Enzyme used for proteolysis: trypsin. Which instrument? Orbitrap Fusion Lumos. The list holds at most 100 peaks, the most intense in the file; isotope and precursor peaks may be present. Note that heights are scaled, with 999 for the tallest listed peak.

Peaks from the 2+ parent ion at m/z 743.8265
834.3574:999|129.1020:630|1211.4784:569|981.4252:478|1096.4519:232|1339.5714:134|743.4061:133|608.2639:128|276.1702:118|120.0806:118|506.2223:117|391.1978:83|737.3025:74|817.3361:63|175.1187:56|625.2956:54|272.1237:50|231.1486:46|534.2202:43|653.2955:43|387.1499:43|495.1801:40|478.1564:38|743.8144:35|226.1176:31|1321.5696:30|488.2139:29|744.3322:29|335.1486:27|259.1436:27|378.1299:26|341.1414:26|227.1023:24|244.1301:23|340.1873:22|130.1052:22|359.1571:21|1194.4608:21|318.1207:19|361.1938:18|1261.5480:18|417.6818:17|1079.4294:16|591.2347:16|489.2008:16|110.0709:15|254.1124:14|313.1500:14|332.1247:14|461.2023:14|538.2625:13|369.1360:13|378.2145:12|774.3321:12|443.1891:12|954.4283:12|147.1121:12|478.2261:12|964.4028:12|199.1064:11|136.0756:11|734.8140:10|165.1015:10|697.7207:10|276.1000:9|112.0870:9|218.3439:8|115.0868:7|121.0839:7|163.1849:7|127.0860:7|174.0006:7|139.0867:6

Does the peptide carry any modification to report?
Yes. The peptide carries the following: carbamidomethylation on C9 and carbamidomethylation on C10.

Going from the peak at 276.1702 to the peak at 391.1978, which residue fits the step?
Delta = 115.0276; match: aspartate (D) (residue mass 115.0269).

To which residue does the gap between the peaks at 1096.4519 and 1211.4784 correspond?
The spacing of 115.0265 matches aspartate (D), whose residue mass is 115.0269.

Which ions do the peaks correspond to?
112.0870,imm. R-NH3
120.0806,imm. F
121.0839,imm. F 13C
175.1187,y1
199.1064,int(PE-CO)
227.1023,int(PE)
244.1301,int(KD)
259.1436,b2-NH3
276.1702,b2
318.1207,y2-NH3
335.1486,y2
340.1873,int(PEL)
359.1571,int(KDD)
378.1299,int(DDF)
391.1978,b3
417.6818,y6++
478.1564,y3-NH3
478.2261,a4
488.2139,b4-H2O
489.2008,b4-NH3
495.1801,y3
506.2223,b4
591.2347,y4-NH3
608.2639,y4
625.2956,a5
653.2955,b5
734.8140,precursor-H2O++
737.3025,y5
817.3361,y6-NH3
834.3574,y6
964.4028,y7-NH3
981.4252,y7
1079.4294,y8-NH3
1096.4519,y8
1194.4608,y9-NH3
1211.4784,y9
1321.5696,y10-H2O
1339.5714,y10

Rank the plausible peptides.
1. FKDDFPELC[+57.0215]C[+57.0215]R	firm